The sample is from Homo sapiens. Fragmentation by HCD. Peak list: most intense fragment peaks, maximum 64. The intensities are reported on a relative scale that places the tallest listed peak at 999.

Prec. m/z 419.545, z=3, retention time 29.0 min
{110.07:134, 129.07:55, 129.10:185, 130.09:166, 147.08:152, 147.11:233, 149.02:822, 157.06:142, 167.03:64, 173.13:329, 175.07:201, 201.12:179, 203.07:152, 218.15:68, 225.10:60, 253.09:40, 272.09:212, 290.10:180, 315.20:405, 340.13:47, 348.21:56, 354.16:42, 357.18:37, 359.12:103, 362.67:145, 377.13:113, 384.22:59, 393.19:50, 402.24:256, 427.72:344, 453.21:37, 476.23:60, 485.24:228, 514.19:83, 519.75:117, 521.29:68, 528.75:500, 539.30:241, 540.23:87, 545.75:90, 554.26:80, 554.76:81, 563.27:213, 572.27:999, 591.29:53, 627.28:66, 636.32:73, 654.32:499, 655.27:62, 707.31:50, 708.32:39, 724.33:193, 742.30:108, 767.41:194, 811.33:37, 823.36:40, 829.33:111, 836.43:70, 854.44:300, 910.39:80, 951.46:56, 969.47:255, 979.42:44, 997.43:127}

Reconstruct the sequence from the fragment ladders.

The neutral mass is 1255.613 Da for the 3+ precursor at m/z 419.545.

y series (read from the C-terminus; start 19.018, water plus a proton):
y1 147.11: +128.09 = K
y2 218.15: +71.04 = A
y3 315.20: +97.05 = P
y4 402.24: +87.04 = S
y5 539.30: +137.06 = H
y6 654.32: +115.02 = D
y7 767.41: +113.09 = L/I
y8 854.44: +87.03 = S
y9 969.47: +115.03 = D
What remains between the final y ion and the whole peptide (MH+)? 287.15 = possibly M + R (order not shown)

Combined: [287.15 Da]DSLDHSPAK. These steps give only the mass of each gap. L is written for L/I.

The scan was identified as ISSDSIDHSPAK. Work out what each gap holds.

287.15 = ISS (calculated 287.148)
Whole peptide: calculated 1255.604 Da, measured 1255.613.

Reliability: near certain, 99%
Assigned peaks:
572.27,y11^2
528.75,y10^2
654.32,y6
315.20,y3
427.72,y8^2
173.13,a2
854.44,y8
402.24,y4
969.47,y9
539.30,y5
147.11,y1
485.24,y9^2
563.27,y11-H2O^2
272.09,int. SSD-H2O
175.07,int. SS
767.41,y7
129.10,y1-H2O
290.10,int. SSD
201.12,b2
130.09,y1-NH3
147.08,int. SS-CO
203.07,int. SD
157.06,int. SS-H2O
110.07,imm H
519.75,y10-H2O^2
377.13,int. SSDS
636.32,y6-H2O
836.43,y8-H2O
521.29,y5-H2O
218.15,y2
225.10,int. HS
476.23,y9-H2O^2
384.22,y4-H2O
951.46,y9-H2O
393.19,int. HSPA
340.13,int. DHS
253.09,int. DH
453.21,int. SIDH